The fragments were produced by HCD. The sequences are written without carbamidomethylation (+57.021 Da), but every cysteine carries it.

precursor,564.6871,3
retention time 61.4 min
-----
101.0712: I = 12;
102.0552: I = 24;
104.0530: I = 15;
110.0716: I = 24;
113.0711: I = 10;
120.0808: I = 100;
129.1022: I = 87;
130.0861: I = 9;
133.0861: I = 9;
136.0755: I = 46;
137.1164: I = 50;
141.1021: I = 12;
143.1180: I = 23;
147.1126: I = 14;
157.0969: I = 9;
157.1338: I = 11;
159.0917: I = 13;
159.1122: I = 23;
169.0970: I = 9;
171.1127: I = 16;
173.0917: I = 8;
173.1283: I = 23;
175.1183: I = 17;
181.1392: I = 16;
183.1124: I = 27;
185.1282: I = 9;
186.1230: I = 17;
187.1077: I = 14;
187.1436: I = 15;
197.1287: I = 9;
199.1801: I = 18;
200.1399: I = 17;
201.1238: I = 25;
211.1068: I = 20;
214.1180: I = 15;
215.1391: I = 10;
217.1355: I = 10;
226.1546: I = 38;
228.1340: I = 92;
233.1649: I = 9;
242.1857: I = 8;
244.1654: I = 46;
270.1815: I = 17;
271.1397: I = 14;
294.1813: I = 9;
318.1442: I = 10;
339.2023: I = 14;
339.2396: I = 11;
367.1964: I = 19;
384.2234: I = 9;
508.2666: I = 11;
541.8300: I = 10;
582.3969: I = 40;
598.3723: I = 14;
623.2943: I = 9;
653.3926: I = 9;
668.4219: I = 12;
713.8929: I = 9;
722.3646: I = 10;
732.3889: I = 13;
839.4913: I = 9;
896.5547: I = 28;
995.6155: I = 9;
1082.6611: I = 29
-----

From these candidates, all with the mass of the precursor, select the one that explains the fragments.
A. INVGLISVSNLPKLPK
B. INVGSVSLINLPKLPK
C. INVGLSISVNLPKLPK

Pick A, INVGLISVSNLPKLPK. b and y ions that find a matching peak: 10 for A, 5 for B and 7 for C.

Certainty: confident
Peaks accounted for:
  129.1022 y1-18
  130.0861 y1-17
  147.1126 y1
  200.1399 a2
  211.1068 b2-17
  226.1546 y2-18
  228.1340 b2
  244.1654 y2
  270.1815 internal VGL
  271.1397 internal NVG
  339.2396 y3-18
  367.1964 b4-17
  384.2234 b4
  541.8300 y10^2
  582.3969 y5
  598.3723 y11^2
  896.5547 y8
  995.6155 y9
  1082.6611 y10